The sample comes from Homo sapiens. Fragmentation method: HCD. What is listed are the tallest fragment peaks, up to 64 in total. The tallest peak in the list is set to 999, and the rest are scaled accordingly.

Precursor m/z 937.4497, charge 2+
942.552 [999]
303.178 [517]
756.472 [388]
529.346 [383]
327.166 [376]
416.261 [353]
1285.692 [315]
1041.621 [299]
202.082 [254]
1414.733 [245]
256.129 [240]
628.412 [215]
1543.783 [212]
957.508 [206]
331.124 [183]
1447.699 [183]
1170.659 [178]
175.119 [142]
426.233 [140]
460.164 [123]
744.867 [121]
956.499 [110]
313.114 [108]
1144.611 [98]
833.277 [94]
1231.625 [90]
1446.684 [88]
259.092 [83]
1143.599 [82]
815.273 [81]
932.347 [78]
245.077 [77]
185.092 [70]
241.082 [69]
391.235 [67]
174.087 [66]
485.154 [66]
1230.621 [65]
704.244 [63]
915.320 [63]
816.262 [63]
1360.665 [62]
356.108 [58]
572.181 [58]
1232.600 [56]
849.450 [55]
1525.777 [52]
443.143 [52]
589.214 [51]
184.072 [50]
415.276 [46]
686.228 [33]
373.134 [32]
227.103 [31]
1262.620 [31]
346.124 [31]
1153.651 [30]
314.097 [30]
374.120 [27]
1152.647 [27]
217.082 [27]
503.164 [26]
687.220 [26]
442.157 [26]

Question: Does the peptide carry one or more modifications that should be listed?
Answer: None to report.

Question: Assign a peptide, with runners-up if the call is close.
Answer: NSEEEDEVWQVIIGAR
Posterior probability: 0.99

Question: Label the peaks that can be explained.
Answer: 942.552 y8; 303.178 y3; 756.472 y7; 529.346 y5; 416.261 y4; 1285.692 y11; 1041.621 y9; 202.082 b2; 1414.733 y12; 628.412 y6; 1543.783 y13; 331.124 b3; 1170.659 y10; 175.119 y1; 460.164 b4; 313.114 b3-H2O; 833.277 b7; 259.092 int EE; 815.273 b7-H2O; 932.347 b8; 245.077 int ED; 241.082 int EE-H2O; 174.087 a2; 704.244 b6; 915.320 b8-NH3; 816.262 b7-NH3; 356.108 int EED-H2O; 572.181 b5-NH3; 1525.777 y13-H2O; 443.143 b4-NH3; 589.214 b5; 184.072 b2-H2O; 686.228 b6-H2O; 346.124 int SEE; 1153.651 y10-H2O iso1; 314.097 b3-NH3; 374.120 int EED; 1152.647 y10-H2O; 217.082 int SE; 503.164 int EEED; 442.157 b4-H2O